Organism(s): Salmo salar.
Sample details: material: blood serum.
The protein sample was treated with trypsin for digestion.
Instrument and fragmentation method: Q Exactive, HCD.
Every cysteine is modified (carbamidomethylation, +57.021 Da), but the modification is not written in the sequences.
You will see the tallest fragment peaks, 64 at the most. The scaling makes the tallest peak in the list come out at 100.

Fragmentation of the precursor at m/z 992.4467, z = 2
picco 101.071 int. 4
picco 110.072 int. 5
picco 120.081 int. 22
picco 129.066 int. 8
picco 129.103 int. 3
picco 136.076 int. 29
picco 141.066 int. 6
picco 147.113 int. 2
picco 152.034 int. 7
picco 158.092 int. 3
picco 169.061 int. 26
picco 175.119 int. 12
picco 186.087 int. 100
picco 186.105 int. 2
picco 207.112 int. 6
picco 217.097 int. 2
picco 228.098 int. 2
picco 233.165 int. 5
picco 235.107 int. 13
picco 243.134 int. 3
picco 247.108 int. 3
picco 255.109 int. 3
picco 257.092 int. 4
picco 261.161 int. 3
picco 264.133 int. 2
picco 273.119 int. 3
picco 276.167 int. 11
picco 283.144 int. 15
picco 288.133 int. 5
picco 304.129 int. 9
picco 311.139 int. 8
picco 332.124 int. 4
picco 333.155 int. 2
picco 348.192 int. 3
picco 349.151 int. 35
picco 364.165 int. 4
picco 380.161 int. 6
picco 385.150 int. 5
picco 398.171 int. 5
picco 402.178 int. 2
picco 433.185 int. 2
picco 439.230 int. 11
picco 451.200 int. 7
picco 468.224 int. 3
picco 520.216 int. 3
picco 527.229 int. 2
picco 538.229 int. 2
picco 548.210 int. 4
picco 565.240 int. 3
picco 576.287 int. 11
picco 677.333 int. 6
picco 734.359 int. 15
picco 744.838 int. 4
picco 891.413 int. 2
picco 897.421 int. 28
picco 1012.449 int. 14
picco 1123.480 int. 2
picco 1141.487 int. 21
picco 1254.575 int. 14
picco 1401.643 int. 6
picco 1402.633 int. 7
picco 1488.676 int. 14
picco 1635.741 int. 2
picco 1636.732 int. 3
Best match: GQYFSFLEDYGTHYTR (99%)
Mods: none
Molecular formula: C92H122N22O28
Monoisotopic mass: 1982.8799 Da
Error: -0.5 ppm
Matched intensity: 83%
Bond coverage: 14 of 15
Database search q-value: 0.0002
Protein match: Complement component C9 (c9, A0A1S3LT49)
Neutral mass: 1982.879 Da
Order not fixed by the main ion series: G1-Q2
Identified fragments:
m/z 101.07: immonium Q
m/z 110.07: immonium H
m/z 120.08: immonium F
m/z 136.08: immonium Y
m/z 158.09: a2
m/z 169.06: b2-NH3
m/z 175.12: y1
m/z 186.09: b2
m/z 207.11: int(FS-CO)
m/z 217.10: int(FS-H2O)
m/z 233.17: int(FL-CO)
m/z 235.11: int(FS)
m/z 243.13: int(LE)
m/z 261.16: int(FL)
m/z 276.17: y2
m/z 283.14: int(YF-CO)
m/z 311.14: int(YF)
m/z 332.12: b3-NH3
m/z 348.19: int(SFL)
m/z 349.15: b3
m/z 380.16: int(YFS-H2O)
m/z 398.17: int(YFS)
m/z 402.18: int(THY)
m/z 439.23: y3
m/z 565.24: b5-H2O
m/z 576.29: y4
m/z 677.33: y5
m/z 734.36: y6
m/z 744.84: y12++
m/z 897.42: y7
m/z 1012.45: y8
m/z 1123.48: y9-H2O
m/z 1141.49: y9
m/z 1254.58: y10
m/z 1401.64: y11
m/z 1488.68: y12
m/z 1635.74: y13
m/z 1636.73: y13 M+1